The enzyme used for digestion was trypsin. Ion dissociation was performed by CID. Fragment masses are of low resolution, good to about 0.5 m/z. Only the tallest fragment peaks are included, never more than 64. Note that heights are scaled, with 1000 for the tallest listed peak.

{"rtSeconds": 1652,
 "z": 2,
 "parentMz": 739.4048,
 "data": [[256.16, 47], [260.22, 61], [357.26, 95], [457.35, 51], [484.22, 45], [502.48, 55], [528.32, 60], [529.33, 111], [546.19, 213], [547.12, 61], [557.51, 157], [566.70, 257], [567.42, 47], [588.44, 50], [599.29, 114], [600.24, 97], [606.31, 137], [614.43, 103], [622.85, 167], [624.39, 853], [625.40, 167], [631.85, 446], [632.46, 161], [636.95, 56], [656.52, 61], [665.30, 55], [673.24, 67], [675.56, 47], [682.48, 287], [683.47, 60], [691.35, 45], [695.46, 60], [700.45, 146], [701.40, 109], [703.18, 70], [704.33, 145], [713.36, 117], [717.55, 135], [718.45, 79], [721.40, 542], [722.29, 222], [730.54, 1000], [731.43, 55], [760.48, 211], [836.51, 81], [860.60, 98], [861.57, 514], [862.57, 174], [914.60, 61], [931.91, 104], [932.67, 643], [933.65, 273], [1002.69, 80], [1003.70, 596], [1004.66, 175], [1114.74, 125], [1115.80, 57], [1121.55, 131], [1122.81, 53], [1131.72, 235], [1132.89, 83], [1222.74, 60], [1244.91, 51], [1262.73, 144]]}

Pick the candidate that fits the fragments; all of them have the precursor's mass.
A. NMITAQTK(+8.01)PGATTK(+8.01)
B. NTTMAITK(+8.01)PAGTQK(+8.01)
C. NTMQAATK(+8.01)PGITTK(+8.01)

C, namely NTMQAATK(+8.01)PGITTK(+8.01).

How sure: confident
Interpreted peaks:
y2	256.16
y3	357.26
b4-H2O	457.35
y10^2+	502.48
b5-H2O	528.32
b5-NH3	529.33
b5	546.19
b5 isotope	547.12
y11-H2O^2+	557.51
y11^2+	566.70
b6-H2O	599.29
y6-H2O	606.31
y12-H2O^2+	622.85
y6	624.39
y6 isotope	625.40
y12^2+	631.85
y13^2+	682.48
p-H2O^2+	730.54
y7	760.48
b8-H2O	836.51
y8	861.57
y8 isotope	862.57
y9-H2O	914.60
y9	932.67
y9 isotope	933.65
y10	1003.70
y10 isotope	1004.66
y11-NH3	1114.74
y11-NH3 isotope	1115.80
b11	1121.55
y11	1131.72
y11 isotope	1132.89
b12	1222.74
y12	1262.73